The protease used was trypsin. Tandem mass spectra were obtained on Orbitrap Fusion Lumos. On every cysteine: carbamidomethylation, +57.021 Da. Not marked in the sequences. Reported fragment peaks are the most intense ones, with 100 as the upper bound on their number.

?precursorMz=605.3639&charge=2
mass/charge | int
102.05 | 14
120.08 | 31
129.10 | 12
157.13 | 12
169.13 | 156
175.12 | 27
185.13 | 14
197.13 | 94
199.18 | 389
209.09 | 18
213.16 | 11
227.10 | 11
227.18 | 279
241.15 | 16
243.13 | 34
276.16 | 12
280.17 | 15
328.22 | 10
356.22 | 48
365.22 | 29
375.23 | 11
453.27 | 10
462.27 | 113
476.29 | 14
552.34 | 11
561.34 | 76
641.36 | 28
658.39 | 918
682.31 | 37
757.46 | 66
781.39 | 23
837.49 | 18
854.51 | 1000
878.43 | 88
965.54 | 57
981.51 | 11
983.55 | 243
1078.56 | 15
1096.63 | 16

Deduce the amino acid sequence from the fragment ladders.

Precursor at m/z 605.3639 and 2+, hence neutral mass 1208.713 Da.

y ions, from the C-terminus, starting at water plus a proton (19.018):
y1 175.12: +156.10 = R
y2 276.16: +101.04 = T
y3 375.23: +99.07 = V
y4 462.27: +87.04 = S
y5 561.34: +99.07 = V
y6 658.39: +97.05 = P
y7 757.46: +99.07 = V
y8 854.51: +97.05 = P
y9 983.55: +129.04 = E
y10 1096.63: +113.08 = L/I
Step from the final y ion to the whole peptide (MH+): 113.09 = L/I

b series, reading in from the N-terminus, initial value a proton (1.007):
b2 227.18: +226.17 = perhaps L/I + L/I
b3 356.22: +129.04 = E
b4 453.27: +97.05 = P
b5 552.34: +99.07 = V

Matched peptide: LLEPVPVSVTR. Calculated mass: 1208.713 Da. The steps do not tell L from I, so the letters chosen there are not shown by the ladders.

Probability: 99%
Peak identities: 102.05 = immonium E, 169.13 = int(PV-CO), 175.12 = y1+, 197.13 = int(PV), 199.18 = a2+, 227.18 = b2+, 243.13 = int(LE), 276.16 = y2+, 328.22 = a3+, 356.22 = b3+, 375.23 = y3+, 453.27 = b4+, 462.27 = y4+, 552.34 = b5+, 561.34 = y5+, 641.36 = y6-NH3+, 658.39 = y6+, 757.46 = y7+, 837.49 = y8-NH3+, 854.51 = y8+, 965.54 = y9-H2O+, 983.55 = y9+, 1096.63 = y10+